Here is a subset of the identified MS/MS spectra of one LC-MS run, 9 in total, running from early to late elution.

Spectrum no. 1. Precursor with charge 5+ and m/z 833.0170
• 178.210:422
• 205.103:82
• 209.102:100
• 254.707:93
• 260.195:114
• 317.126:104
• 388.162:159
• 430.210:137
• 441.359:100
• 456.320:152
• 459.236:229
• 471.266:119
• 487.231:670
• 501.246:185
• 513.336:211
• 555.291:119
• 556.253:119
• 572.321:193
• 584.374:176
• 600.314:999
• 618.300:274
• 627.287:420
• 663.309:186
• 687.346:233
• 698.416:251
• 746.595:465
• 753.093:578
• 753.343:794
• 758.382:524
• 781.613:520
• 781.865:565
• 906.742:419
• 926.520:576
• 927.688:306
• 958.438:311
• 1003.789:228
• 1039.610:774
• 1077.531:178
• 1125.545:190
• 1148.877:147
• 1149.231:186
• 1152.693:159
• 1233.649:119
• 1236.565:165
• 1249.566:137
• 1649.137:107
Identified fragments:
260.195 → y2 +LK
456.320 → y4 +PV
513.336 → y5 +G
584.374 → y6 +A
698.416 → y7 +N
926.520 → y9 +EV
1039.610 → y10 +I
1152.693 → y11 +L
1233.649 → y22^2
471.266 → b5
618.300 → b6 +M[Oxidation]
1249.566 → b13
906.742 → b25^3
1003.789 → b28^3 +PGH
What it could be:
* RVAGSM[Oxidation]VASGDMAHATHPNYPERHEPGHLIEVNAGPVLK (prob. 90%)
Mods: oxidation on M6; Molecular formula: C179H282N56O55S2; Explained intensity: 28%; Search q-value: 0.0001

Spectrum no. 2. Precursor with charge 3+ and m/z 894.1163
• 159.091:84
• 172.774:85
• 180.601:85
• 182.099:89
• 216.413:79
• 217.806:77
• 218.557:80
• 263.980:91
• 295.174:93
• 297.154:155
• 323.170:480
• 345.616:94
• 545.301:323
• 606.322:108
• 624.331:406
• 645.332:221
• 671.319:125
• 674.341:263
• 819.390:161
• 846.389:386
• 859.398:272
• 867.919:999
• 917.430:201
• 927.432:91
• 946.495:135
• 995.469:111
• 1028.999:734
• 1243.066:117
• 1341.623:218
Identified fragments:
545.301 → y5
674.341 → y6 +E
846.389 → y8 +GD
917.430 → y9 +A
1341.623 → y13
671.319 → y13^2
819.390 → y16^2 +PQA
867.919 → y17^2 +P
1028.999 → y20^2 +PPQ
624.331 → b6
946.495 → b9 +PPQ
859.398 → y17-NH3^2
606.322 → b6-H2O
297.154 → PQA internal
323.170 → PPQ internal
645.332 → PPQPPQ internal
What it could be:
* ISTPPQPPQPPQAPAQQAGDEPATTR (prob. 90%)
Mods: none; Molecular formula: C115H182N34O40; Explained intensity: 82%; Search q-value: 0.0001

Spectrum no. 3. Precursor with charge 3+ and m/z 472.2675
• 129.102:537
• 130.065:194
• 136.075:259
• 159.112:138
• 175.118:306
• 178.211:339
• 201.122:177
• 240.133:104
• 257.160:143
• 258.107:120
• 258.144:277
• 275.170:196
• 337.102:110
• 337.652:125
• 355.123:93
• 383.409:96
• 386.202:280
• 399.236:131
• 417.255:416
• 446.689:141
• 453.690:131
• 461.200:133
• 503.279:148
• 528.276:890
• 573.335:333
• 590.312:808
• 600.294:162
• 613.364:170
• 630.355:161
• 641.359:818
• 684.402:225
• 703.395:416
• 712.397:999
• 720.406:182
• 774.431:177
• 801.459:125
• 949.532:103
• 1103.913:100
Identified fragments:
275.170 → y2 +QK
503.279 → y4 +VE
590.312 → y5 +S
703.395 → y6 +L
774.431 → y7 +A
399.236 → b3 +RLE
528.276 → b4 +E
641.359 → b5 +L
712.397 → b6 +A
129.102 → y1-H2O
257.160 → y2-H2O
258.144 → y2-NH3
386.202 → y3-H2O
613.364 → a5
684.402 → a6
201.122 → LS internal
258.107 → EQ internal
What it could be:
* RLEELALSVEQK (prob. 99%)
Mods: none; Molecular formula: C61H107N17O21; Explained intensity: 63%; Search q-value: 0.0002

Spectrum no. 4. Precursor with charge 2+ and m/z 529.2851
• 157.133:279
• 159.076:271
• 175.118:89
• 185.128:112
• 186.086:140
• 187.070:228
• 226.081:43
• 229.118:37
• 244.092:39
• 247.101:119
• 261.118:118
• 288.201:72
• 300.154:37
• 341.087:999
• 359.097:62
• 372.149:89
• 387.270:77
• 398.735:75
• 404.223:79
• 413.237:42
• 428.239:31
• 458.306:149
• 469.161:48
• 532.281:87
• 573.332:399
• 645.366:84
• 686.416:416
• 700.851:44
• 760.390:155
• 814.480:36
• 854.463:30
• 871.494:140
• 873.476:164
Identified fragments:
175.118 → y1 +R
288.201 → y2 +I
387.270 → y3 +V
458.306 → y4 +A
573.332 → y5 +D
686.416 → y6 +L
814.480 → y7 +Q
871.494 → y8 +G
187.070 → b2 +DA
244.092 → b3 +G
372.149 → b4 +Q
398.735 → y7-H2O^2
854.463 → y8-NH3
226.081 → b3-H2O
159.076 → a2
186.086 → GQ internal
229.118 → LD internal
300.154 → LDA internal
What it could be:
* DAGQLDAVIR (prob. 99%)
Mods: none; Molecular formula: C44H76N14O16; Explained intensity: 49%; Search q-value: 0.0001

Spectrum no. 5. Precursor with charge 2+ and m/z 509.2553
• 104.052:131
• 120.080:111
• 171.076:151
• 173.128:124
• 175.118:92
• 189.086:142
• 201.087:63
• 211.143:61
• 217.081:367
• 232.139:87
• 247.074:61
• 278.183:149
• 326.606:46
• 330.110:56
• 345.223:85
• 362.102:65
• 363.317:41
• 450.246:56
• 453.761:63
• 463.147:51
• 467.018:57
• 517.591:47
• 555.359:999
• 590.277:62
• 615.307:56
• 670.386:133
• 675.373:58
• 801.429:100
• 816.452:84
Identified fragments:
175.118 → y1 +R
232.139 → y2 +G
345.223 → y3 +I
555.359 → y5 +PL
278.183 → y5^2
670.386 → y6 +D
801.429 → y7 +M
217.081 → b2 +TD
463.147 → b4 +MD
330.110 → b3-H2O
189.086 → a2
211.143 → PL internal
247.074 → DM internal
362.102 → DMD internal
104.052 → imm M
What it could be:
* TDMDPLIGR (prob. 99%)
Mods: none; Molecular formula: C42H72N12O15S; Explained intensity: 72%; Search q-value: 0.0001

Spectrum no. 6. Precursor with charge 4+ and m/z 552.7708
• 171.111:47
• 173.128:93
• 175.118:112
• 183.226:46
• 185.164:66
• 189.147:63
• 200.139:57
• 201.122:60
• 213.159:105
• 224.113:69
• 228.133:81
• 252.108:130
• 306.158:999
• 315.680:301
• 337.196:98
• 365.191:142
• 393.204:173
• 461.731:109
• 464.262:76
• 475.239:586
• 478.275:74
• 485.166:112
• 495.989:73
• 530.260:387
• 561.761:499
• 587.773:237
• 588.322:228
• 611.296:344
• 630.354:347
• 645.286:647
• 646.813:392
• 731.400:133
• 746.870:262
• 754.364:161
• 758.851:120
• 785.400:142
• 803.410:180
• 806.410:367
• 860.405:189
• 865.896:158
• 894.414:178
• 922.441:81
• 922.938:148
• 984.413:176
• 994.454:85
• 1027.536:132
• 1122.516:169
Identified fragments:
175.118 → y1 +R
306.158 → y2 +M
461.731 → y7^2
530.260 → y8^2 +H
587.773 → y9^2 +D
645.286 → y10^2 +D
758.851 → y12^2 +NI
865.896 → y14^2 +VD
922.441 → y15^2 +L
495.989 → y16^4 +H
171.111 → b2 +IG
228.133 → b3 +G
365.191 → b4 +H
478.275 → b5 +L
806.410 → b8 +VDN
200.139 → a3
337.196 → a4
252.108 → GGH internal
922.938 → y15^2 M+1
What it could be:
* IGGHLVDNIDDHMTRLDMR (prob. 99%)
Mods: none; Molecular formula: C91H150N30O30S2; Explained intensity: 43%; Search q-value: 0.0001

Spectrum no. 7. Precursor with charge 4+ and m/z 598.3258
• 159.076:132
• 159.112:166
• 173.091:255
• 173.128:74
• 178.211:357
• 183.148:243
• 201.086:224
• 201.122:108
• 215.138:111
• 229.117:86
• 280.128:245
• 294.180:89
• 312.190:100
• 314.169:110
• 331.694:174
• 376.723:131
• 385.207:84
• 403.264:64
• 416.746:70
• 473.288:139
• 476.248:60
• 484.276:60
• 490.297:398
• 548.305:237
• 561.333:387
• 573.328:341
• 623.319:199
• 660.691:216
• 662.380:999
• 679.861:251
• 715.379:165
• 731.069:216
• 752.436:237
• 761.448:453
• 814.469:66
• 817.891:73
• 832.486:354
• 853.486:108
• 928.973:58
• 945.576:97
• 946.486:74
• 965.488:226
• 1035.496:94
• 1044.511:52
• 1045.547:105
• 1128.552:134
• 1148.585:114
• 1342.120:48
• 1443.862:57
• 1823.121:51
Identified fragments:
403.264 → y4
490.297 → y5 +S
561.333 → y6 +A
662.380 → y7 +T
331.694 → y7^2
761.448 → y8 +V
832.486 → y9 +A
416.746 → y9^2
945.576 → y10 +L
473.288 → y10^2
573.328 → y12^2 +AE
660.691 → y19^3
548.305 → y21^4 +PL
201.086 → b2 +EA
623.319 → b11^2
814.469 → y9-H2O
280.128 → b3-H2O
965.488 → b9-H2O
1128.552 → b10-H2O
173.091 → a2
159.076 → AS internal
173.128 → TV-CO internal
201.122 → TV internal
215.138 → LT internal
294.180 → PLT-H2O internal
312.190 → PLT internal
314.169 → AEL internal
385.207 → AELA internal
What it could be:
* EAPLTVDKEYVAELAVTASAKGK (prob. 90%)
Mods: none; Molecular formula: C106H176N26O36; Explained intensity: 68%; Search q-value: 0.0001

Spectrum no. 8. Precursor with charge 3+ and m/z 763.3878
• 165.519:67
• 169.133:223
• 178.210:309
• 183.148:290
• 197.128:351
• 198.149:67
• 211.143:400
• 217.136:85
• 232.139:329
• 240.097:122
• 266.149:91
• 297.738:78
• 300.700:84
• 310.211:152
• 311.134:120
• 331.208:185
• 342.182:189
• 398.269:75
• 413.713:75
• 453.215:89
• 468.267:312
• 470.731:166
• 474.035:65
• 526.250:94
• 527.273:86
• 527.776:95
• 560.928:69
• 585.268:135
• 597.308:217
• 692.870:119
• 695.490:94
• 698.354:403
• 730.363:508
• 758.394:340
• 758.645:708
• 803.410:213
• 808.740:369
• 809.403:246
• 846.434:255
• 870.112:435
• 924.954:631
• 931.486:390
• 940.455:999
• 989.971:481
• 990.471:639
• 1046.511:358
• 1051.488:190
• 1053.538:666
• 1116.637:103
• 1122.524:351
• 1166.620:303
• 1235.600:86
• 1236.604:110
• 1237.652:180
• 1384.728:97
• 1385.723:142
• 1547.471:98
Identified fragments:
232.139 → y2 +GR
331.208 → y3 +V
468.267 → y4 +H
597.308 → y5 +E
698.354 → y6 +T
413.713 → y7^2 +Q
940.455 → y8 +N
470.731 → y8^2
1053.538 → y9 +I
527.273 → y9^2
1166.620 → y10 +L
1237.652 → y11 +A
1384.728 → y12 +F
692.870 → y12^2
989.971 → y18^2
1046.511 → y19^2 +L
730.363 → y20^3 +P
197.128 → b2 +VP
310.211 → b3 +L
1051.488 → b10
1122.524 → b11 +A
1235.600 → b12 +L
169.133 → a2
183.148 → PL-CO internal
211.143 → PL internal
342.182 → PLM internal
585.268 → PLMGAD internal
527.776 → y9^2 M+1
990.471 → y18^2 M+1
1236.604 → b12 M+1
1385.723 → y12 M+1
What it could be:
* VPLMGADGYFALINQTEHVGR (prob. 99%)
Mods: none; Molecular formula: C102H158N28O30S; Explained intensity: 63%; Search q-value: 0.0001

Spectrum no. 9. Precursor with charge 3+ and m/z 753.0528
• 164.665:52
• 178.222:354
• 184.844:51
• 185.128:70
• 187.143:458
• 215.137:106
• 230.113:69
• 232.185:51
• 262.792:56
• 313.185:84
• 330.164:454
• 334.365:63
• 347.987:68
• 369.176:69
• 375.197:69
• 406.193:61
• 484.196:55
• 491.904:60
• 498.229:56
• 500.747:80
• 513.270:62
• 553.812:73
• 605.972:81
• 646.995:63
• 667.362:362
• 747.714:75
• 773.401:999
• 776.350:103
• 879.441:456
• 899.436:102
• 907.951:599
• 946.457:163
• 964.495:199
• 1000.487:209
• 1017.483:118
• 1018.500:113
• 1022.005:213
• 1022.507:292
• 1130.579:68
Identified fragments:
667.362 → y12^2
773.401 → y14^2 +PD
879.441 → y16^2 +PD
907.951 → y17^2 +G
964.495 → y18^2 +L
1022.005 → y19^2 +D
215.137 → b2 +TI
330.164 → b3 +D
899.436 → y17-NH3^2
187.143 → a2
1022.507 → y19^2 M+1
What it could be:
* TIDLGPDPDGEGDLFATLVRR (prob. 90%)
Mods: none; Molecular formula: C98H157N27O34; Explained intensity: 63%; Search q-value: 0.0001
Further peaks fit a co-eluting peptide: LAQAGAELGLTVIAGINESAGNGK (3+), giving b2 185.128, b3 313.185, y4 375.197, y8 776.350, y10 946.457, y12 1130.579

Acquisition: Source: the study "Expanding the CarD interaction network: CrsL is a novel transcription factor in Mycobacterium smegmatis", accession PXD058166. The material is from Mycolicibacterium smegmatis. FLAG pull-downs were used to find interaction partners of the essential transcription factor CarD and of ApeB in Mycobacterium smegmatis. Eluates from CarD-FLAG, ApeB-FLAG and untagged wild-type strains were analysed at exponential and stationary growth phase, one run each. Digestion: trypsin. Setup: Orbitrap Fusion Lumos, HCD.